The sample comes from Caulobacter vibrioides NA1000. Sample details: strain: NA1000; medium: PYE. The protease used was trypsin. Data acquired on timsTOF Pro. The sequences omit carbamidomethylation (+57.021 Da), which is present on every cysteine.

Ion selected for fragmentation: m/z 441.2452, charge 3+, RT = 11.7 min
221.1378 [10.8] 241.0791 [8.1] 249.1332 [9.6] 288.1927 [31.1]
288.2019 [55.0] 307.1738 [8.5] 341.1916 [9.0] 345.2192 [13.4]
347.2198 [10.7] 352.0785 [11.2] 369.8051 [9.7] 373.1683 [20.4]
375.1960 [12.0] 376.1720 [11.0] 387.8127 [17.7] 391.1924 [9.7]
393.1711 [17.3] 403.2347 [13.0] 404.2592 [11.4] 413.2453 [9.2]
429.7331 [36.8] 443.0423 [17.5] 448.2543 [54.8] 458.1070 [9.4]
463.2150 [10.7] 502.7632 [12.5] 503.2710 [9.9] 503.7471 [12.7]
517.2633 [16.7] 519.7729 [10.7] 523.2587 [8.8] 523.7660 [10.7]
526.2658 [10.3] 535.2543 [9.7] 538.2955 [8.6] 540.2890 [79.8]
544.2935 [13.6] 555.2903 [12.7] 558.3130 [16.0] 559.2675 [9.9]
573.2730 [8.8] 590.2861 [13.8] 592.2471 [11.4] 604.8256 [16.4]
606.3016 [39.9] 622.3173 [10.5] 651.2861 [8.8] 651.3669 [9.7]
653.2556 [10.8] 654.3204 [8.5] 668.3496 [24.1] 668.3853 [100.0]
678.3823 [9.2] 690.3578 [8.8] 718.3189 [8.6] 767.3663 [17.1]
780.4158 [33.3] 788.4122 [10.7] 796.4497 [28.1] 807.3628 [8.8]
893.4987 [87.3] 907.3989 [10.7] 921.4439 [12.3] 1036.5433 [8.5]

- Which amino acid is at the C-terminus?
  R, that is, arginine.

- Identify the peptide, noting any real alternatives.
  LVSEPQKHDIR (0.99)

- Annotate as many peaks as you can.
  y5 668.3853
y7 893.4987
y4 540.2890
y2 288.2019
int PQKHD 606.3016
y6 796.4497
y10^2 604.8256
y3 403.2347
y9^2 555.2903
y8-18^2 502.7632
y5-17 651.3669
y4-17 523.2587